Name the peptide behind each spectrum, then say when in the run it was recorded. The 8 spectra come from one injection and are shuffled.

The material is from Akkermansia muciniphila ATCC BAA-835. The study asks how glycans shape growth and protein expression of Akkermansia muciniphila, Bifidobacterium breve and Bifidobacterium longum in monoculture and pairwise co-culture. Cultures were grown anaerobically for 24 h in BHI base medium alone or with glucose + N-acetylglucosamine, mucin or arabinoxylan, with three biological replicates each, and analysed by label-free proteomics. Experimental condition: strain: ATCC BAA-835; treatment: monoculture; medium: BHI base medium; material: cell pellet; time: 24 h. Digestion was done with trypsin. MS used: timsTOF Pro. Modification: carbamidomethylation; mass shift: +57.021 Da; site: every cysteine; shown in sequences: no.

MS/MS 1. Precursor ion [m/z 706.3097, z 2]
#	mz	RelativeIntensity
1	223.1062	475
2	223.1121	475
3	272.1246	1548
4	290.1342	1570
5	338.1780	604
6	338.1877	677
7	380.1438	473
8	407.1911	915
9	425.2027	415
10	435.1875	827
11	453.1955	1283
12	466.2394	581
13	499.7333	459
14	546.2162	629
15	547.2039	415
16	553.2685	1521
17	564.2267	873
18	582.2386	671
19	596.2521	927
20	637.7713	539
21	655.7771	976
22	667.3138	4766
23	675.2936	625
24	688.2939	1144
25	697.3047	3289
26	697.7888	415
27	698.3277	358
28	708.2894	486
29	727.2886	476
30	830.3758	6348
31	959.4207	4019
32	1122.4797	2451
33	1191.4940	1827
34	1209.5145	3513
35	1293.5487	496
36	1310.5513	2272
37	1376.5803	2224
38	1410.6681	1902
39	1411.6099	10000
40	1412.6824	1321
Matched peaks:
338.1780 → y2
466.2394 → y3
553.2685 → y4
667.3138 → y5
830.3758 → y6
959.4207 → y7
1122.4797 → y8
1209.5145 → y9
1310.5513 → y10
655.7771 → y10++
290.1342 → b3
453.1955 → b4
582.2386 → b5
1191.4940 → y9-H2O
596.2521 → y9-H2O++
1293.5487 → y10-NH3
272.1246 → b3-H2O
435.1875 → b4-H2O
564.2267 → b5-H2O
727.2886 → b6-H2O
425.2027 → a4
697.3047 → precursor-H2O++
697.7888 → precursor-NH3++
1411.6099 → precursor
380.1438 → int SYE
Matches:
- TTSYEYNSQYR: 99%
Eluted at 9.5 min

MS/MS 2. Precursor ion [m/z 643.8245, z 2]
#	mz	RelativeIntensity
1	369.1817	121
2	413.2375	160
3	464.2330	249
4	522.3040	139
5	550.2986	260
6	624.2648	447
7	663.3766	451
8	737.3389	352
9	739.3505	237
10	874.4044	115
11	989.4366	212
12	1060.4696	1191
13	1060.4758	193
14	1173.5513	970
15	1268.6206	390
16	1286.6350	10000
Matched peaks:
464.2330 → y4
624.2648 → y5
737.3389 → y6
369.1817 → y6++
874.4044 → y7
989.4366 → y8
1060.4758 → y9
1173.5513 → y10
413.2375 → b4
550.2986 → b5
663.3766 → b6
522.3040 → a5
1286.6350 → precursor
Matches:
- LLADHICSTEK: 99%
Eluted at 10.6 min

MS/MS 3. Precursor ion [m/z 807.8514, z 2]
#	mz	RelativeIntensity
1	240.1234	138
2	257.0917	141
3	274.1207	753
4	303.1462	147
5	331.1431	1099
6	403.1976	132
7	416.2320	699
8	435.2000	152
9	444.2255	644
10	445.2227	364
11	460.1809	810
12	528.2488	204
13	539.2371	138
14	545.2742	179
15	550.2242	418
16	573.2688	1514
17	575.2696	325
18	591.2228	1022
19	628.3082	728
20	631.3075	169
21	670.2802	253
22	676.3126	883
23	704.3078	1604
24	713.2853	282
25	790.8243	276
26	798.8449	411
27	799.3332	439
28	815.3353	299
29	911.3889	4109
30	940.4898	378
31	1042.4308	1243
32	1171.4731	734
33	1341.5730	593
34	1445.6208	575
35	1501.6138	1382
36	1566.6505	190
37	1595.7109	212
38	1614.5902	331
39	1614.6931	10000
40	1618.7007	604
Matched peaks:
435.2000 → y3
550.2242 → y4
713.2853 → y5
911.3889 → y7
1042.4308 → y8
1171.4731 → y9
1341.5730 → y11
1501.6138 → y12
274.1207 → b2
331.1431 → b3
444.2255 → b4
573.2688 → b5
704.3078 → b6
303.1462 → a3
416.2320 → a4
545.2742 → a5
676.3126 → a6
798.8449 → precursor-H2O++
799.3332 → precursor-NH3++
1614.6931 → precursor
460.1809 → int CGLE
Matches:
- LCGLEMPTYDEMR: 99%
Eluted at 18.8 min

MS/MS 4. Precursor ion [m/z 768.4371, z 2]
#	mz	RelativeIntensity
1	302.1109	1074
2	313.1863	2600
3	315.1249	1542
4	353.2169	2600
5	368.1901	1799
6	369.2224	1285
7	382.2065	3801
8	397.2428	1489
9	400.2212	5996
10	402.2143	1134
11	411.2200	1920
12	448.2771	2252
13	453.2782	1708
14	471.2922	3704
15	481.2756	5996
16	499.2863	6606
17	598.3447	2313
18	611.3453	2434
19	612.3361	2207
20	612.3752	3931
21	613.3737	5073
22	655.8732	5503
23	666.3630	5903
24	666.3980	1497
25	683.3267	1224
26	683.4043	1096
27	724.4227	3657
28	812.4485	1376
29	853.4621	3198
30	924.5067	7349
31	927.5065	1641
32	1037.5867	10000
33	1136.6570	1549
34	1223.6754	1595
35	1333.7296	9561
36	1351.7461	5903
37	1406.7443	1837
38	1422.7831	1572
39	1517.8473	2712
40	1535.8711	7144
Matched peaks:
448.2771 → y4
611.3453 → y5
724.4227 → y6
853.4621 → y7
924.5067 → y8
1037.5867 → y9
1136.6570 → y10
1223.6754 → y11
1351.7461 → y12
1422.7831 → y13
313.1863 → b3
400.2212 → b4
499.2863 → b5
612.3752 → b6
683.4043 → b7
812.4485 → b8
1333.7296 → y12-H2O
382.2065 → b4-H2O
481.2756 → b5-H2O
471.2922 → a5
1535.8711 → precursor
Matches:
- LAQSVLAEIYTISK: 99%
Eluted at 23.2 min

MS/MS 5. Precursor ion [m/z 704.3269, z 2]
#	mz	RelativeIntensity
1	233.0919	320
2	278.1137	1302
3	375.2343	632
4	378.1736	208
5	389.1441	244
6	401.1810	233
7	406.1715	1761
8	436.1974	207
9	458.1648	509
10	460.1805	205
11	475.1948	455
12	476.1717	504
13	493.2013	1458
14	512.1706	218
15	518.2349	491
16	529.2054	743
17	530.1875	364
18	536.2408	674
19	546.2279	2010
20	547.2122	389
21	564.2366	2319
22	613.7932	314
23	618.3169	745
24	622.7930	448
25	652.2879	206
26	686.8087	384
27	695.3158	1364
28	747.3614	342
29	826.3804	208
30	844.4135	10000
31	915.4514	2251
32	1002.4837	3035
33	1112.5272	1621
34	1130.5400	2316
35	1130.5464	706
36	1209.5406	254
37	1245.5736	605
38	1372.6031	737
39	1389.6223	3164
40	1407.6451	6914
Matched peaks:
375.2343 → y3
618.3169 → y5
747.3614 → y6
844.4135 → y7
915.4514 → y8
1002.4837 → y9
1130.5464 → y10
622.7930 → y11++
278.1137 → b2
406.1715 → b3
493.2013 → b4
564.2366 → b5
1112.5272 → y10-H2O
613.7932 → y11-H2O++
389.1441 → b3-NH3
475.1948 → b4-H2O
476.1717 → b4-NH3
546.2279 → b5-H2O
547.2122 → b5-NH3
378.1736 → a3
695.3158 → precursor-H2O++
1407.6451 → precursor
Matches:
- YNQSAPENESLR: 99%
Eluted at 9.0 min

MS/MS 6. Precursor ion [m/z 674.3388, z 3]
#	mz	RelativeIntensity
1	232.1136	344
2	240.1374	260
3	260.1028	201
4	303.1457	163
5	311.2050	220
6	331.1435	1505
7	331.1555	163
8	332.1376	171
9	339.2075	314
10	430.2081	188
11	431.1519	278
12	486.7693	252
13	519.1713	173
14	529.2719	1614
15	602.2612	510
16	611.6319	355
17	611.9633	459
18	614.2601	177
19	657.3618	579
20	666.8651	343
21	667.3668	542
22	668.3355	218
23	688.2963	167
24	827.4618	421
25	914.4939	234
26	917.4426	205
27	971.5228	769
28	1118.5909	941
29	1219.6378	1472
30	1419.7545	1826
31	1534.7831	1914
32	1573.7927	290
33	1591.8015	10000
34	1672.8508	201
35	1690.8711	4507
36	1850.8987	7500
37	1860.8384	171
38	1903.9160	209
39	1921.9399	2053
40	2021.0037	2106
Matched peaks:
529.2719 → y5
657.3618 → y6
827.4618 → y8
914.4939 → y9
971.5228 → y10
1118.5909 → y11
1219.6378 → y12
666.8651 → y13++
1419.7545 → y14
1534.7831 → y15
1591.8015 → y16
1690.8711 → y17
1850.8987 → y18
1921.9399 → y19
331.1435 → b3
430.2081 → b4
602.2612 → b6
1573.7927 → y16-H2O
1672.8508 → y17-H2O
917.4426 → y18-NH3++
1903.9160 → y19-H2O
303.1457 → a3
668.3355 → precursor-H2O+++
2021.0037 → precursor
667.3668 → y13++ isotope
Matches:
- VACVGDSITFGSGLKPGEAR: 99%
Eluted at 16.2 min

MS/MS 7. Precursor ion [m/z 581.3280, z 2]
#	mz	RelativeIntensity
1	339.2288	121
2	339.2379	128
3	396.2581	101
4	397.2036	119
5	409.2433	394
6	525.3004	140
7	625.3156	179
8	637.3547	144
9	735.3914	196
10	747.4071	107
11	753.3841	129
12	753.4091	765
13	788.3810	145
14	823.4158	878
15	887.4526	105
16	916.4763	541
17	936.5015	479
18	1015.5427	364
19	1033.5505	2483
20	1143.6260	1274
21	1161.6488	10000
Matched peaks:
409.2433 → y3
637.3547 → y5
823.4158 → y7
936.5015 → y8
1033.5505 → y9
339.2379 → b3
396.2581 → b4
525.3004 → b5
753.4091 → b7
916.4763 → b8
1015.5427 → b9
735.3914 → b7-H2O
1161.6488 → precursor
397.2036 → int PIGE
625.3156 → int PIGELD
Matches:
- KPIGELDYVK: 99%
Eluted at 12.7 min

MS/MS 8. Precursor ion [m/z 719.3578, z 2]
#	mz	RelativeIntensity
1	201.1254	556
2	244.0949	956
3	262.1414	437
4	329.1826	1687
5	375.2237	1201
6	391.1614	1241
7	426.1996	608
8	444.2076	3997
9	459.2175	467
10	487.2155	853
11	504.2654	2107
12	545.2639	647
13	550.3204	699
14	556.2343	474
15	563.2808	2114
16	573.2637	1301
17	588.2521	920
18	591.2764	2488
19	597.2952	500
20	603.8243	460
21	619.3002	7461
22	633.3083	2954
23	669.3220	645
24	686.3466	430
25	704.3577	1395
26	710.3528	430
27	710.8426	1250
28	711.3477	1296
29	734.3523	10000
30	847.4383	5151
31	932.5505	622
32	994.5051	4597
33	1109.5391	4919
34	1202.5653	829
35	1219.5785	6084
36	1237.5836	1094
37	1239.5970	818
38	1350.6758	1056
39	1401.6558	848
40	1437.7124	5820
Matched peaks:
262.1414 → y2
375.2237 → y3
504.2654 → y4
633.3083 → y5
734.3523 → y6
847.4383 → y7
994.5051 → y8
1109.5391 → y9
1237.5836 → y10
619.3002 → y10++
1350.6758 → y11
201.1254 → b2
329.1826 → b3
444.2076 → b4
591.2764 → b5
704.3577 → b6
1219.5785 → y10-H2O
426.1996 → b4-H2O
573.2637 → b5-H2O
686.3466 → b6-H2O
563.2808 → a5
710.3528 → precursor-H2O++
710.8426 → precursor-NH3++
1437.7124 → precursor
391.1614 → int QDF
711.3477 → precursor-NH3++ isotope
Matches:
- SLQDFITEELDK: 99%
Eluted at 22.6 min